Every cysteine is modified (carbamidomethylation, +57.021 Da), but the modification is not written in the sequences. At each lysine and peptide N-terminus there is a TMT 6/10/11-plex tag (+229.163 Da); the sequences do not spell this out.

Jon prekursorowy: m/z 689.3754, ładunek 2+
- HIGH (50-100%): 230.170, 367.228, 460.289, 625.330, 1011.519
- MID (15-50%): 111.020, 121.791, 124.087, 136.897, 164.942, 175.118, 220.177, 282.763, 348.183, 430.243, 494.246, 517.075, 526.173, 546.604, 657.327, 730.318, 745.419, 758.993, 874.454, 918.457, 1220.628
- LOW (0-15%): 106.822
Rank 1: HHEAVDSVVR
Confidence in the match: 99%
Other contenders: nothing close
Modified residues: only the fixed ones
Elemental formula: C56[13C]4H97N18[15N]O18
Precursor mass error: -0.1 ppm
Matched intensity: 52%
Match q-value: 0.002
Observed mass: 1376.736 Da
Peak annotations: 175.118 y1; 460.289 y4; 745.419 y7; 874.454 y8; 1011.519 y9; 367.228 b1; 918.457 b6; 494.246 b7-18^2+; 230.170 tag ion

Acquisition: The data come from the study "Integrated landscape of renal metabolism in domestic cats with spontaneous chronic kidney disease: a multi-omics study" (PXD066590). The sample under study is from Felis catus. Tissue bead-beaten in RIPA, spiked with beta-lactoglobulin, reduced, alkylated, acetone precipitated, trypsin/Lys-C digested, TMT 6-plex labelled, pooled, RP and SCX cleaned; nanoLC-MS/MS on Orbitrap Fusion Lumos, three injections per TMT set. Conditions of this sample: material: kidney cortex. The peptides come from proteins digested with trypsin. Which instrument? Orbitrap Fusion Lumos.